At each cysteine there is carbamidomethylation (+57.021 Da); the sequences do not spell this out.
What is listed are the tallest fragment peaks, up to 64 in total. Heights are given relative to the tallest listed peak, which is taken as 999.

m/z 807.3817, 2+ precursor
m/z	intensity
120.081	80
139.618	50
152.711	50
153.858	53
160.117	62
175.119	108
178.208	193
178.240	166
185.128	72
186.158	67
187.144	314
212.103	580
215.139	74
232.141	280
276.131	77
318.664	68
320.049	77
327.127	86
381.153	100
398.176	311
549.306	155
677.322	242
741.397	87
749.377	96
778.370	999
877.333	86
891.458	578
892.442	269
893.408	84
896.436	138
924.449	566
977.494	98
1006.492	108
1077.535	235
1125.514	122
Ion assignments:
175.119 → y1
232.141 → y2
677.322 → y7
778.370 → y8
891.458 → y9
1077.535 → y10
1125.514 → b10
Potential peptides:
* [Gln->pyro-Glu]-QDVPNWLTSTAADGR [very strong]
Modified residues: cyclisation to pyroglutamate on the N-terminus | Share of listed intensity explained: 38% | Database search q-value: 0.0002 | Order not fixed by the main ion series: Q1-N5, S9-T10, A11-D13

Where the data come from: Species listed for the study: Spodoptera frugiperda and Trichoplusia ni. Sample conditions: strain: High Five; material: cells; extract: tryptic peptides, high pH reversed-phase prefractionated; method: MaxQuant Andromeda peak list, HCD FTMS. Protease for the digest: trypsin. Fragment peaks have been charge-reduced to 1+ wherever their charge could be determined.